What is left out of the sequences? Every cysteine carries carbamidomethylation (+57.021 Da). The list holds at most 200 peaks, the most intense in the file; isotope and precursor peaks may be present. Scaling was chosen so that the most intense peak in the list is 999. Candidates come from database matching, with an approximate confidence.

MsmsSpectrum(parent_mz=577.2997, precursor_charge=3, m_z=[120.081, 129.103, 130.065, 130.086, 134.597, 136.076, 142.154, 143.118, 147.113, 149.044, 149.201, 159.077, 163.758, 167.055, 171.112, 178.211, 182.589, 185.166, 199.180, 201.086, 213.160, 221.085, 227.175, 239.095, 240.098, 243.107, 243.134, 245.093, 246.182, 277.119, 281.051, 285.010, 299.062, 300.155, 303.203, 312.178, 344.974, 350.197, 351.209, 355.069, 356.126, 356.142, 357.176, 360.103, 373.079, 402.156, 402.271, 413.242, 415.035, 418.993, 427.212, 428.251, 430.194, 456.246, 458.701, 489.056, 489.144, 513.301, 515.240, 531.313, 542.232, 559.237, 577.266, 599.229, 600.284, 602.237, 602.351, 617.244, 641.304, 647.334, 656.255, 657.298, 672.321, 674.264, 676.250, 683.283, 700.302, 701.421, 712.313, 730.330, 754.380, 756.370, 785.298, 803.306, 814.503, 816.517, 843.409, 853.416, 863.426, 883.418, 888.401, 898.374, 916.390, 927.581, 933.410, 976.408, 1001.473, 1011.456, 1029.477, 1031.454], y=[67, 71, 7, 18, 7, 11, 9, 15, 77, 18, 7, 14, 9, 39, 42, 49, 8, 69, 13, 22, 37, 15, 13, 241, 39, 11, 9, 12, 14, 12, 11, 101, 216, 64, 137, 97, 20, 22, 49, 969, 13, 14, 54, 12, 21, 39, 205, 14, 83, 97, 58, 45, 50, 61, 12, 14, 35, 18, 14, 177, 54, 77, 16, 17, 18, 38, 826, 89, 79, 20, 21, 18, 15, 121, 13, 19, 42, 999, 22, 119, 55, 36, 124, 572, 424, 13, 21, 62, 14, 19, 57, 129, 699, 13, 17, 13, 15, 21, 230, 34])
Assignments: y1-H2O = 129.103 | y1-NH3 = 130.086 | int. VA-CO = 143.118 | y1 = 147.113 | a2 = 159.077 | int. VA = 171.112 | int. LV-CO = 185.166 | int. LL-CO = 199.180 | int. AE = 201.086 | int. LV = 213.160 | int. LL = 227.175 | int. EL = 243.134 | y2 = 246.182 | int. VAE = 300.155 | y3 = 303.203 | int. AEVG = 357.176 | int. DED = 360.103 | b7(2+) = 402.156 | y4 = 402.271 | int. LVAE = 413.242 | b4 = 430.194 | b8(2+) = 458.701 | int. DEDE = 489.144 | y5-H2O = 513.301 | b9(2+) = 515.240 | y5 = 531.313 | b5 = 559.237 | y6 = 602.351 | b6-H2O = 656.255 | b6 = 674.264 | y7 = 701.421 | b7-H2O = 785.298 | b7 = 803.306 | y8 = 814.503 | b8-H2O = 898.374 | b8 = 916.390 | y9 = 927.581 | a9 = 1001.473 | b9-H2O = 1011.456 | b9 = 1029.477
Proposed peptides: {"DAKDEDELLVAEVGVK": 0.99}
PTMs: none | Molecular formula: C74H124N18O29 | Intensity explained: 62% | Species: Trichoplusia ni

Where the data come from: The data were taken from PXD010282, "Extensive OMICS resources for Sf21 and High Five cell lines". Organisms in this study: Spodoptera frugiperda and Trichoplusia ni. Sample conditions: strain: High Five; material: cells; extract: tryptic peptides, high pH reversed-phase prefractionated; method: MaxQuant Andromeda peak list, HCD FTMS. The digesting enzyme was trypsin. Fragment peaks have been charge-reduced to 1+ wherever their charge could be determined.